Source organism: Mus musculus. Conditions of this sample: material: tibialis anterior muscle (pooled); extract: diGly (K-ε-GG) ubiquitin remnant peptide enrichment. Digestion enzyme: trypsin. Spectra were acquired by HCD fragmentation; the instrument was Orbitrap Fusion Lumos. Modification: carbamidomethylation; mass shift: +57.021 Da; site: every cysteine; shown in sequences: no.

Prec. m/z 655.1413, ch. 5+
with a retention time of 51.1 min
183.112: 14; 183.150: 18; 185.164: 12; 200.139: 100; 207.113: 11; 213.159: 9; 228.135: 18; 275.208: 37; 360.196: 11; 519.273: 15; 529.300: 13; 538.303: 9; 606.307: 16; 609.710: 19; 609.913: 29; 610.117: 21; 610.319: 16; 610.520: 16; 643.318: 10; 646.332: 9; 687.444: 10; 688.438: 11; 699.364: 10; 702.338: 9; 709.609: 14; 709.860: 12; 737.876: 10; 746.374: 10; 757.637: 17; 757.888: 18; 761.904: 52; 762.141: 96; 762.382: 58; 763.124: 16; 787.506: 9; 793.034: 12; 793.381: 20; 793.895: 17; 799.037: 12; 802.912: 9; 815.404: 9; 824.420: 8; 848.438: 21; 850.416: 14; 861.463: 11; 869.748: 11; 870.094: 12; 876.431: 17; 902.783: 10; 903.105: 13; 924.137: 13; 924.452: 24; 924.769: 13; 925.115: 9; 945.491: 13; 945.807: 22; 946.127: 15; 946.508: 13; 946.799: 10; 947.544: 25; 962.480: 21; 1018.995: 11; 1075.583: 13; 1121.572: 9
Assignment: NLPIKVYGHNVISHNGMIYCLGGKTDDKK - very likely
Formula: C144H231N41O42S2
Error: +1.8 ppm
Intensity explained: 26%
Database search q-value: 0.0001
Order not shown by the fragments: N1-L2, P3-I4, G8-V11, I12-H14, G16-M17, I18-Y19, C20-L21, G22-K24, T25-D27
Assignments: 275.208 (y2), 606.307 (y5), 848.438 (y8), 1121.572 (y10), 699.364 (y12^2), 793.381 (y14^2), 850.416 (y15^2), 1018.995 (y18^2), 815.404 (y22^3), 869.748 (y23^3), 902.783 (y24^3), 945.491 (y25^3), 228.135 (b2), 200.139 (a2)